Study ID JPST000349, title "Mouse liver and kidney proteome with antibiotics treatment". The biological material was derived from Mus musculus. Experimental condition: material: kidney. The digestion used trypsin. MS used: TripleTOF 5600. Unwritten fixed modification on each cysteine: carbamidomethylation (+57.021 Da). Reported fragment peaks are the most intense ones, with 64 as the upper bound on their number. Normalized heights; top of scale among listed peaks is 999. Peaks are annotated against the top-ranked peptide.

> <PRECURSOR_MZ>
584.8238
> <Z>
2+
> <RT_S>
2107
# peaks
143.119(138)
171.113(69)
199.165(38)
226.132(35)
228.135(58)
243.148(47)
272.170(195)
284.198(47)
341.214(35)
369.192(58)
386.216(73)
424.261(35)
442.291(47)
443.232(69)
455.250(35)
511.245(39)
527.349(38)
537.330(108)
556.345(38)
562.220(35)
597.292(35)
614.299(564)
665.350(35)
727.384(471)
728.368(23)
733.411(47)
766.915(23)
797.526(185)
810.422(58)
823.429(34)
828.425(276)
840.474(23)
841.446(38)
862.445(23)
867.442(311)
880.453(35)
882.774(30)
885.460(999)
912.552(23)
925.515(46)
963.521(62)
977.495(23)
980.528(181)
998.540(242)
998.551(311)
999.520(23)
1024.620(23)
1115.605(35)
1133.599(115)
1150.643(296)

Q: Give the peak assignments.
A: y(2) 272.170, y(3) 386.216, y(5) 614.299, y(6) 727.384, y(7) 828.425, y(8) 885.460, y(8)(2+) 443.232, y(9) 998.540, b(2) 171.113, b(3) 284.198, b(4) 341.214, y(3)-17 369.192, y(7)-18 810.422, y(8)-18 867.442, y(9)-18 980.528, b(5)-18 424.261, b(9)-17 880.453, b(10)-17 977.495, a(2) 143.119, int LN 228.135

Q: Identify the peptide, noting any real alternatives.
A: GLLGTLNNNPR
Assignment confidence: almost certain
Also possible: none